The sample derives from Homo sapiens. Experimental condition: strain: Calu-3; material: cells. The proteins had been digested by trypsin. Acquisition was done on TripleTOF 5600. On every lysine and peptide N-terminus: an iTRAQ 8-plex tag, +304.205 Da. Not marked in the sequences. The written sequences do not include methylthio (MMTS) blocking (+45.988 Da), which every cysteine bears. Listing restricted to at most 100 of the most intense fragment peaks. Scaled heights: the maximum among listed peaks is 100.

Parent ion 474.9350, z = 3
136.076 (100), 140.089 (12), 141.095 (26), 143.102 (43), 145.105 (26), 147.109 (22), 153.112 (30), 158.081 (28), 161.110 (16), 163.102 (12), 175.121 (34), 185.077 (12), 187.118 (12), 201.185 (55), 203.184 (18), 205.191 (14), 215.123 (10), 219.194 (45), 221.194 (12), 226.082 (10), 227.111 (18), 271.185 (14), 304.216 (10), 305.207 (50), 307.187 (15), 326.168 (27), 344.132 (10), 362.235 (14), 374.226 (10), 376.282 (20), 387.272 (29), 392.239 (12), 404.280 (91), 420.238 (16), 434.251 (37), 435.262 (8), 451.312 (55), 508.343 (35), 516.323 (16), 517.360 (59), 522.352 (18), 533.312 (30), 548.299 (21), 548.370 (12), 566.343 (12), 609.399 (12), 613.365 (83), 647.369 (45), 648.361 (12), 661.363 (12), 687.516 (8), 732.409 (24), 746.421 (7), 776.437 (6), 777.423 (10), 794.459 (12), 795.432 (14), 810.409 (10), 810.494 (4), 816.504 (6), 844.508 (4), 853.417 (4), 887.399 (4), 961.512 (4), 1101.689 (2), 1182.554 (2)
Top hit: VENYPEVIR, probability 0.99
Modifications: only the fixed ones | Elemental formula: C57[13C]7H103N16[15N]O19 | Calculated mass: 1421.7821 Da | Bonds covered: 6 of 8 | Protein: Exportin-7 (XPO7, Q9UIA9) | Species: Homo sapiens | Observed mass: 1421.783 Da | Residues the ladder does not order: E2-N3, V7-I8
Fragment annotation: y1 at 175.121; y3 at 387.272; y4 at 516.323; y5 at 613.365; y5^2 at 307.187; y6 at 776.437; b1 at 404.280; b3 at 647.369; a1 at 376.282; immonium Y at 136.076